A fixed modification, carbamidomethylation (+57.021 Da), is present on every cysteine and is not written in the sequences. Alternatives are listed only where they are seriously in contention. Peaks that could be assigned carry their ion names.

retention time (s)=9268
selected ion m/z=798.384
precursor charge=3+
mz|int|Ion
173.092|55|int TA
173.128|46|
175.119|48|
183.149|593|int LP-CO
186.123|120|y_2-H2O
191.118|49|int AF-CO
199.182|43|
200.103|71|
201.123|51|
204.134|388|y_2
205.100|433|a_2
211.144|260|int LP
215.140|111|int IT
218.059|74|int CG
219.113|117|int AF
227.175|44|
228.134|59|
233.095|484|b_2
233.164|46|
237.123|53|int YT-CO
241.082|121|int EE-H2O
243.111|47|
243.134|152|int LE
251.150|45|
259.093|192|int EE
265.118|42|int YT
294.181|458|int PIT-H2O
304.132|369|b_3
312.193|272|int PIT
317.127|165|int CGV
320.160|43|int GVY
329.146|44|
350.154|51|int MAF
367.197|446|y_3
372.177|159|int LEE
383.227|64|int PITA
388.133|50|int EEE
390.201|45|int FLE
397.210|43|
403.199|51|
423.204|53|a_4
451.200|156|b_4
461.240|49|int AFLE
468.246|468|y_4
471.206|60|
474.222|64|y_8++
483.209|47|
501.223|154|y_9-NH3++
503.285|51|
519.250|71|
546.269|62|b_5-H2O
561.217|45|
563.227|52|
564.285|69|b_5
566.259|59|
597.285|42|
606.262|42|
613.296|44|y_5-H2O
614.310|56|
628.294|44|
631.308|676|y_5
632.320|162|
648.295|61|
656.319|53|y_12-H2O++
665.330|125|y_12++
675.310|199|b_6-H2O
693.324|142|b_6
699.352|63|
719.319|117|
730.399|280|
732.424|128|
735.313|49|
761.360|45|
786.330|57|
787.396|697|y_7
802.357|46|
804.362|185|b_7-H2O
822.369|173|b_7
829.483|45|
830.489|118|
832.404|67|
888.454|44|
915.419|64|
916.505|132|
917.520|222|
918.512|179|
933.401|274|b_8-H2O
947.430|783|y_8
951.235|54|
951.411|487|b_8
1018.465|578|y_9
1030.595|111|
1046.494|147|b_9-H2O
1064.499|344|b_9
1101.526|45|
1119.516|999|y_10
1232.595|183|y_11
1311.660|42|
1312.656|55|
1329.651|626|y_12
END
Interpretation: TMAFLEEELPITACGVYTYGK
Confidence: very strong, 99%
Other possibilities: none in contention
Monoisotopic mass: 2392.1331 Da; Backbone bonds with an ion: 17 of 20; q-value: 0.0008; Stretches of unproven order: T1-M2, G15-V16, G20-K21

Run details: Proteolysis: trypsin. Run on Q Exactive Plus.